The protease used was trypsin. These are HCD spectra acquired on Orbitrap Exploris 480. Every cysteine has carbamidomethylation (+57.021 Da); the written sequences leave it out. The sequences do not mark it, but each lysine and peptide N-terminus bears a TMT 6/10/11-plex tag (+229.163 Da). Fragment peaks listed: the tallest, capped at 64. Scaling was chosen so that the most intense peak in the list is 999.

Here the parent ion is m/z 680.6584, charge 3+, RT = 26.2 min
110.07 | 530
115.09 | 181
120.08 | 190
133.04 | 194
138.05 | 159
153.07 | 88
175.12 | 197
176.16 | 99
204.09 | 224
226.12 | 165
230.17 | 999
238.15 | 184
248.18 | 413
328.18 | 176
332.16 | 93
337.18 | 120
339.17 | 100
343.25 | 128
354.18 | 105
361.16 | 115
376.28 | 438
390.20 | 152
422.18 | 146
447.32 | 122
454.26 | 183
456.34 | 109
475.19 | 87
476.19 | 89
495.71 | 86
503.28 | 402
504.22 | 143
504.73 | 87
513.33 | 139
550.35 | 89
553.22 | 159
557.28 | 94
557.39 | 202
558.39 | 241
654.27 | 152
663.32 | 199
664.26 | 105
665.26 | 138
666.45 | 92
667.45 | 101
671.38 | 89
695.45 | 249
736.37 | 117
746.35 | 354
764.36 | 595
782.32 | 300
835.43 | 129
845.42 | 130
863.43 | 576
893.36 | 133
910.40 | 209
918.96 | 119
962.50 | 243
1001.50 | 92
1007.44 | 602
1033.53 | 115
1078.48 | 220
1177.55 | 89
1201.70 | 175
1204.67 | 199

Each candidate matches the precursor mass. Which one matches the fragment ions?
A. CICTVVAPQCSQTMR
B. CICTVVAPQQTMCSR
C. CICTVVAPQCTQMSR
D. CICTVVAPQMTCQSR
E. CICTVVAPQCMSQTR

Best fit: B

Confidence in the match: secure, 99%
Ion assignments: [(133.04, "C(cam) immonium"), (175.12, "y1"), (226.12, "int PQ"), (230.17, "cleaved tag"), (354.18, "int PQQ"), (361.16, "int CTV"), (390.20, "b1"), (422.18, "y3"), (495.71, "y8-NH3^2"), (503.28, "b2"), (504.22, "y8^2"), (553.22, "y4"), (654.27, "y5"), (663.32, "b3"), (736.37, "a4"), (746.35, "b4-H2O"), (764.36, "b4"), (782.32, "y6"), (835.43, "a5"), (845.42, "b5-H2O"), (863.43, "b5"), (893.36, "y7-NH3"), (910.40, "y7"), (962.50, "b6"), (1007.44, "y8"), (1033.53, "b7"), (1078.48, "y9"), (1177.55, "y10")]